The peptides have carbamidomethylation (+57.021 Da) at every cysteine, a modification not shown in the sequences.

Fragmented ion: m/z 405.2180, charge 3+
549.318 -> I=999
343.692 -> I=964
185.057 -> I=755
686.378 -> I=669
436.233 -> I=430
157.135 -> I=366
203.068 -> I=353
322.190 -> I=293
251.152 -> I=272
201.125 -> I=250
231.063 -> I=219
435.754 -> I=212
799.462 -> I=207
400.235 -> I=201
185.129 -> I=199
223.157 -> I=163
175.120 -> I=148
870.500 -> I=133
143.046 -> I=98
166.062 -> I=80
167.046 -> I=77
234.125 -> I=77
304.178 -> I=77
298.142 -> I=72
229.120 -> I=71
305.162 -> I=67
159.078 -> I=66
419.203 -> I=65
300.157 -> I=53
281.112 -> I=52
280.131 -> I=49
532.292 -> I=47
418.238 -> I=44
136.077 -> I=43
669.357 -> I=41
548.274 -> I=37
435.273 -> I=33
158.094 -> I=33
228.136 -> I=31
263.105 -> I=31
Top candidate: DDIALHLNFR
Reliability: 0.99
Other candidates: none
Matched intensity: 82%
Bond coverage: 8 of 9
Protein match: Galectin (A0A8R2M687)
Observed mass: 1212.632 Da
Order taken from the database: none
Fragment annotation: y(4) = 549.318, y(5)++ = 343.692, y(5) = 686.378, y(3) = 436.233, int(IA-CO) = 157.135, a(2) = 203.068, y(2) = 322.190, int(LH) = 251.152, int(DI-CO) = 201.125, b(2) = 231.063, y(7)++ = 435.754, y(6) = 799.462, y(6)++ = 400.235, int(IA) = 185.129, int(LH-CO) = 223.157, y(1) = 175.120, y(7) = 870.500, y(2)-H2O = 304.178, int(DI) = 229.120, y(2)-NH3 = 305.162, y(3)-NH3 = 419.203, int(DIA) = 300.157, y(4)-NH3 = 532.292, y(5)-NH3 = 669.357, int(IALH) = 435.273, y(1)-NH3 = 158.094, int(LN) = 228.136

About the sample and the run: The sample material stems from Bombyx mori. Experimental condition: material: whole animal; time: egg, freshly laid (white); stage: egg. Digestion of the proteins employed trypsin. Fragmentation by HCD; spectra measured on Orbitrap Exploris 480.